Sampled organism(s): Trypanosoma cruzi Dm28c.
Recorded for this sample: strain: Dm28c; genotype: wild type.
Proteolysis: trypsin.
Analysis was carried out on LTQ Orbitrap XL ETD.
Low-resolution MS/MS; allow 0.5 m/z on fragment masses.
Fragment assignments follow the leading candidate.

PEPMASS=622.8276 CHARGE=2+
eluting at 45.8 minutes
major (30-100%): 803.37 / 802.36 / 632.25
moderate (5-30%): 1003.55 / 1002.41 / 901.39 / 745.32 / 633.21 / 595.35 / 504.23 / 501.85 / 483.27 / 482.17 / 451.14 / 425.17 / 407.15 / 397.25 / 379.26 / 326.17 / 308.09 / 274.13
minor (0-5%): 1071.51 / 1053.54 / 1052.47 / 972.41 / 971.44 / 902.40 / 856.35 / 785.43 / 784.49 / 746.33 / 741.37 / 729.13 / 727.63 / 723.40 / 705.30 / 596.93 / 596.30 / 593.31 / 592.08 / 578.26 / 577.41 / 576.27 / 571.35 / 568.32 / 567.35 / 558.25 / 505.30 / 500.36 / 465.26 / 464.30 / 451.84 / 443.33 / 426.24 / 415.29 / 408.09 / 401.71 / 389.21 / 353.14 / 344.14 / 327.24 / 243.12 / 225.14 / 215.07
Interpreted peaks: 215.07 is a2, 225.14 is b2-18, 243.12 is b2, 274.13 is y2, 326.17 is b3-18, 344.14 is b3, 389.21 is y3, 401.71 is y7^2, 425.17 is b4-18, 426.24 is b4-18 13C, 443.33 is b4, 451.14 is y8^2, 482.17 is b5-18, 483.27 is b5-18 13C, 501.85 is y9^2, 504.23 is y4, 505.30 is y4 13C, 595.35 is b6-18, 632.25 is y5, 633.21 is y5 13C, 723.40 is b7-18, 741.37 is b7, 745.32 is y6, 746.33 is y6 13C, 802.36 is y7, 803.37 is y7 13C, 856.35 is b8, 901.39 is y8, 902.40 is y8 13C, 971.44 is b9, 972.41 is b9 13C, 1002.41 is y9, 1003.55 is y9 13C
Putative peptide: EITVGLQDDVR (0.99)
Molecular formula: C52H89N15O20
Calculated monoisotopic mass: 1243.6408 Da
Explained intensity: 83%
Taxon: Trypanosoma cruzi
Neutral mass: 1243.641 Da